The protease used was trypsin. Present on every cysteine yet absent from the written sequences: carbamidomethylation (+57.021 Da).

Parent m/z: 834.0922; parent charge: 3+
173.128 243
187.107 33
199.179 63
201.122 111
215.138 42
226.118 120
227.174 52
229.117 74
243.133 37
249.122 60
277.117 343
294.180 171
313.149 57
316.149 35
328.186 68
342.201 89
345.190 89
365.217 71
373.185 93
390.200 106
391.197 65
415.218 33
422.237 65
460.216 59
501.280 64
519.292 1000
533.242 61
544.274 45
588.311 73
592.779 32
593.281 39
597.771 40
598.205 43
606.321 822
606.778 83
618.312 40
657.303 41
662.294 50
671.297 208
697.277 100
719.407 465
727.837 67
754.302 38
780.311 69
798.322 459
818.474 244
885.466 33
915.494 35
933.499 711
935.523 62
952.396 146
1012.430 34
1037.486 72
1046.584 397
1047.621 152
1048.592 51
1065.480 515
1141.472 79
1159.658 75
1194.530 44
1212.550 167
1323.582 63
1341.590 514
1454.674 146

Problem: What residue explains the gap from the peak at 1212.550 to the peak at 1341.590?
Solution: The separation is 129.040, consistent with glutamate (E) at residue mass 129.043.

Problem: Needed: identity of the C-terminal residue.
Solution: K (lysine).

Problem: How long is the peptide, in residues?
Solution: Its length is 23 residues.

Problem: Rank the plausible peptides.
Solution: SLDDEHTPGIFEIIDVLSPGAFK (99%)

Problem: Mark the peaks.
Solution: y5+ at 519.292; y6+ at 606.321; y9+ at 933.499; b10+ at 1065.480; b12+ at 1341.590; y7+ at 719.407; b7+ at 798.322; y10+ at 1046.584; FE internal at 277.117; y8+ at 818.474; a2+ at 173.128; b12++ at 671.297; y2+ at 294.180; b11+ at 1212.550; b9+ at 952.396; b13+ at 1454.674; PGA internal at 226.118; b2+ at 201.122; IFE internal at 390.200; b6+ at 697.277; PGAF internal at 373.185; IID internal at 342.201; b11++ at 606.778; y11+ at 1159.658; LD internal at 229.117; y6-H2O+ at 588.311; a10+ at 1037.486; y3+ at 365.217; b7-H2O+ at 780.311; IDV internal at 328.186; b13++ at 727.837; y4+ at 422.237; II-CO internal at 199.179; b12-H2O+ at 1323.582; b10++ at 533.242; FE-CO internal at 249.122; SPGA internal at 313.149; II internal at 227.174; b12-H2O++ at 662.294; PGIFE internal at 544.274; b11-H2O+ at 1194.530; EI-CO internal at 215.138; b11-H2O++ at 597.771; EI internal at 243.133; b3+ at 316.149; y9-H2O+ at 915.494; DVLS internal at 415.218

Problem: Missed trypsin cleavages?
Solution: No.

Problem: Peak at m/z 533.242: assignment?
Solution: At m/z 533.242 the ion is b10++, which denotes the first 10 residues (SLDDEHTPGI), charge 2+.

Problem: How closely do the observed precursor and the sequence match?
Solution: +0.6 ppm, based on a calculated m/z of 834.0917.